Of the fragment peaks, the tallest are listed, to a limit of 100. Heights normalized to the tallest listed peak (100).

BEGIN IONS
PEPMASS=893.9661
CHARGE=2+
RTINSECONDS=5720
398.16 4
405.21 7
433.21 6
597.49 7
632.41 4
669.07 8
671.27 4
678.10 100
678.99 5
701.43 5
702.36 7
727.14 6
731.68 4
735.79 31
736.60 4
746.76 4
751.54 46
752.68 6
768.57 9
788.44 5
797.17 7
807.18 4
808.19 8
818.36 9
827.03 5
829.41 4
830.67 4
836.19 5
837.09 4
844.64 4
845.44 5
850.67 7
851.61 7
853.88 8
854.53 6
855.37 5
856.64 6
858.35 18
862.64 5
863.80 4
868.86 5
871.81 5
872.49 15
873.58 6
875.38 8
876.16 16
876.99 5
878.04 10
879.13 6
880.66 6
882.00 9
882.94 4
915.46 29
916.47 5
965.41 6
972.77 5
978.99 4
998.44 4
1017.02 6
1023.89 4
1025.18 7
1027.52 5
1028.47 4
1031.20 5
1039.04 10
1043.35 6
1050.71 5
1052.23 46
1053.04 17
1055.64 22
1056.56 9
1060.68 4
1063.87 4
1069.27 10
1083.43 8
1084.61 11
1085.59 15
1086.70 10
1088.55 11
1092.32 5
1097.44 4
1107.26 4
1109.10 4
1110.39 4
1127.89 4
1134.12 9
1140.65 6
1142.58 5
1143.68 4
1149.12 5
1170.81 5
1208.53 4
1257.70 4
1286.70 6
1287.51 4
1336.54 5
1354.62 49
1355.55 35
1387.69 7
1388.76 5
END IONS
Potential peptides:
#1 ATLFPGDGIGPEIADSVK (99%)
PTMs: none; Calculated mass: 1785.9149 Da; Mass error: +1.5 ppm; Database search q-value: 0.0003; Measured neutral mass: 1785.918 Da
Explained peaks: 632.41 (y6) | 858.35 (y8) | 915.46 (y9) | 1085.59 (y11) | 1257.70 (y13) | 1354.62 (y14) | 678.10 (y14++) | 751.54 (y15++) | 808.19 (y16++) | 433.21 (b4) | 702.36 (b7) | 872.49 (b9) | 405.21 (a4) | 873.58 (b9 isotope) | 916.47 (y9 isotope) | 1086.70 (y11 isotope) | 1355.55 (y14 isotope)

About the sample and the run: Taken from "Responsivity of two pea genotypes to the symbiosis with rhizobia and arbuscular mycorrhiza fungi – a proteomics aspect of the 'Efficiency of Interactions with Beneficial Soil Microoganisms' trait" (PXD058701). The analysed material came from Lathyrus oleraceus. Sample details: strain: k-3358 (low responsive); material: root; treatment: non-inoculated control; time: 4 weeks growth; medium: non-sterile soil. The proteins underwent trypsin digestion. The instrument in this experiment was LTQ Orbitrap; ions were fragmented by CID. Expect fragment mass errors of up to 0.5 m/z.